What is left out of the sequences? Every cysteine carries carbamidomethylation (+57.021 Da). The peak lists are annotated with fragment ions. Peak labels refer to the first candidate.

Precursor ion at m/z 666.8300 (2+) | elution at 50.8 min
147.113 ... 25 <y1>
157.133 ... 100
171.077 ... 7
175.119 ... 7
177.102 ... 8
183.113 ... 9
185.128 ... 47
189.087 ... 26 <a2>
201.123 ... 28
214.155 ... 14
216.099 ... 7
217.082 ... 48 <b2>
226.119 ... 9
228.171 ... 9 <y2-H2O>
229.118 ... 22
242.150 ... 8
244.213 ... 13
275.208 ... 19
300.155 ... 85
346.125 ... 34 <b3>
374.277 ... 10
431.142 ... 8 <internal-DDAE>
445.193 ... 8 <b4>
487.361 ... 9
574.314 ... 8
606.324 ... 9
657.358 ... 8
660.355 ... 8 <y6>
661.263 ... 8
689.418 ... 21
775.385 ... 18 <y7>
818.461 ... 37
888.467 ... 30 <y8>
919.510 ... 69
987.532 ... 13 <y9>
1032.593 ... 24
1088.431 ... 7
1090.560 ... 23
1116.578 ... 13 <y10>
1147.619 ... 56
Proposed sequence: SEEVLDDAEVVK, confident, 99%
Mods: none | Calculated mass: 1331.6456 Da | Source protein: Axoneme-associated protein mst101 (EHI_049670, C4LUG8) | Location: 126-137 | Taxon: Entamoeba histolytica | Precursor neutral mass: 1331.645 Da | Stretches of unproven order: S1-E2, D7-V11
Probable second peptide in the scan: ALDLTESDIVKK (2+, m/z 666.38): 185.13 = b2 | 275.21 = y2 | 300.16 = b3 | 374.28 = y3 | 487.36 = y4 | 689.42 = y6 | 818.46 = y7 | 919.51 = y8 | 1032.59 = y9 | 1147.62 = y10

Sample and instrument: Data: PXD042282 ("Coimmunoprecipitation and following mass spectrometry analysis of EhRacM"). The specimen is from Entamoeba histolytica HM-1:IMSS. Recorded for this sample: strain: HM-1:IMSS; material: trophozoites; genotype: empty vector (pEhEx-HA mock); treatment: DSP crosslinking; medium: BIS medium; extract: anti-HA co-immunoprecipitation eluate. Protease used: trypsin. MS instrument: Orbitrap Fusion Lumos.